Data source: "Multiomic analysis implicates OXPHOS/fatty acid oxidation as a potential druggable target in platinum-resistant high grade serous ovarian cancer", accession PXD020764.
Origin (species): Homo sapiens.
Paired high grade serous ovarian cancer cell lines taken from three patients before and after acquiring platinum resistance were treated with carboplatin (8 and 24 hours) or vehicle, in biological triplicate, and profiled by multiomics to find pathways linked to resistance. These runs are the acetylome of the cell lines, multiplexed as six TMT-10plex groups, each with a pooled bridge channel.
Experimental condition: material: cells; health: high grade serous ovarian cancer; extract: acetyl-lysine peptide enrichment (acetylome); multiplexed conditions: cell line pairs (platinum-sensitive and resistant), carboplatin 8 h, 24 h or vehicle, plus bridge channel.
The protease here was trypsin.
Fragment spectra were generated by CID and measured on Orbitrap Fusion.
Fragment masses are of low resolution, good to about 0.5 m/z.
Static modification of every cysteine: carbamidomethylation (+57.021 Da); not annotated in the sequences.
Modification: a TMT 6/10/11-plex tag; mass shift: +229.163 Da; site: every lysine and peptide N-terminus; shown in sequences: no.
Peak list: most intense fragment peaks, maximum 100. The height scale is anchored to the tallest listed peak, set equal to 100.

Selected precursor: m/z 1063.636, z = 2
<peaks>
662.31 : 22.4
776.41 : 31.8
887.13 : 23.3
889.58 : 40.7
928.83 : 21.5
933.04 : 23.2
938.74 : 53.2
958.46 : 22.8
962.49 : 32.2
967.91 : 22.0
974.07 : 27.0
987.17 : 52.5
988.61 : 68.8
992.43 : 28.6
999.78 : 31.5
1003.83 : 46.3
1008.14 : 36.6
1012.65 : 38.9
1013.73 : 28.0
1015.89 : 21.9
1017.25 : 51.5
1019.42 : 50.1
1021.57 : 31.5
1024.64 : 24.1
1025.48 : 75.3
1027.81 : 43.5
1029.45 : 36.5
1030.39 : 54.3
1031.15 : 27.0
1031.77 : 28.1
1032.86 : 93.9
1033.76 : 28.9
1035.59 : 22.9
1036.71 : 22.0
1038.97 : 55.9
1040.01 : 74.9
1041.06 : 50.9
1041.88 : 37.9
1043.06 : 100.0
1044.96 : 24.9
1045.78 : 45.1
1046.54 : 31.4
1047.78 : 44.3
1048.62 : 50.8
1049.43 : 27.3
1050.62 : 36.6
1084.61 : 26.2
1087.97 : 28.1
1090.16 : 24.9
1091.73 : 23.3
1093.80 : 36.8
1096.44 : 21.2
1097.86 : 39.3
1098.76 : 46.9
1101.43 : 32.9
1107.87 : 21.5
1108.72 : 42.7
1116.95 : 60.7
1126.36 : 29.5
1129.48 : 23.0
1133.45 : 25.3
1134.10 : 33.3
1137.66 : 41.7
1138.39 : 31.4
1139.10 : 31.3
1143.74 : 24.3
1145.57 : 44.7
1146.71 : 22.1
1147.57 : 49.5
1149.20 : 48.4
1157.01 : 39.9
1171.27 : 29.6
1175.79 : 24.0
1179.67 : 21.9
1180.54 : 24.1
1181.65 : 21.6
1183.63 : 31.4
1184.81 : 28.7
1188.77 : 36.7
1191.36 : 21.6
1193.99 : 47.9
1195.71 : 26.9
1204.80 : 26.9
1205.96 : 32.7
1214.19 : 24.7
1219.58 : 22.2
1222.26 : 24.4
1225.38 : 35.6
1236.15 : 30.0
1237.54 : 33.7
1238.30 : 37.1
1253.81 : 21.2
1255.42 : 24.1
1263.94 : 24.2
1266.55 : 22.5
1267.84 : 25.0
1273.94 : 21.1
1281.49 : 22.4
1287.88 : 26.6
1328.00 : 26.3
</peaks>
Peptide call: TLFANIVLSGGSTLFK
Probability: 0.90
Chemical formula: C94[13C]8H166N20[15N]2O26
Calculated monoisotopic mass: 2125.2553 Da
Matched intensity: 11%
Backbone bonds with an ion: 6 of 15
Species: Homo sapiens
Precursor neutral mass: 2125.257 Da
Order not shown by the fragments: T1-A4, G10-K16
Peak identities: b4 at 662.31 | b5 at 776.41 | b6 at 889.58 | y7 at 938.74 | b7 at 988.61 | y8 at 1025.48 | b8-NH3 at 1084.61 | b9 at 1188.77 | y10 at 1237.54